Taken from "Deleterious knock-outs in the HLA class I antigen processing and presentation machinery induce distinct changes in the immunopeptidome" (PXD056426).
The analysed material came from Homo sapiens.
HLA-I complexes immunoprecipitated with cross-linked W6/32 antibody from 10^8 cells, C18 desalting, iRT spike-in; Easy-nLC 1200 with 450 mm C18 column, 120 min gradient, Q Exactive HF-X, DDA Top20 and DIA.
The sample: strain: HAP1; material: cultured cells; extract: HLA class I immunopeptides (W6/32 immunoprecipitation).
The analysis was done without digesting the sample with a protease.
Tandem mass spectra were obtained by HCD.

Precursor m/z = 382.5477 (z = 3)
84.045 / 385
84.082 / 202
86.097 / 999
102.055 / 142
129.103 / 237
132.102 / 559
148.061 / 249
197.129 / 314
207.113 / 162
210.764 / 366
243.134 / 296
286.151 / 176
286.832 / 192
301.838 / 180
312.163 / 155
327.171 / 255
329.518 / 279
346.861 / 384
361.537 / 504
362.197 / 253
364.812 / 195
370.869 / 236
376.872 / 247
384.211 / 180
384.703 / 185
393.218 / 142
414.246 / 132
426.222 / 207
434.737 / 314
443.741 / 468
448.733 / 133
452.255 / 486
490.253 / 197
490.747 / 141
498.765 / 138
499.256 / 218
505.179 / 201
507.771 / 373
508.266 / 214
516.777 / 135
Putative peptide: REKEKNTQL
Probability correct: 99%
Chemical formula: C47H84N16O17
Mass error: +1.1 ppm
Intensity explained: 48%
Backbone bonds with an ion: 5 of 8
Protein match: Homer protein homolog 2 (HOMER2, Q9NSB8)
Location: 241-249
Protein's organism: Homo sapiens
Measured neutral mass: 1144.621 Da
Peaks accounted for: immonium E-H2O 84.045, immonium K-NH3 84.082, immonium L/I 86.097, immonium E 102.055, y1 132.102, y2-NH3 243.134, b2 286.151, prec-NH3³⁺ 376.872, b6-H2O²⁺ 384.211, b6-NH3²⁺ 384.703, b6²⁺ 393.218, b3 414.246, b7-H2O²⁺ 434.737, b7²⁺ 443.741, b8-H2O²⁺ 498.765, b8-NH3²⁺ 499.256, b8²⁺ 507.771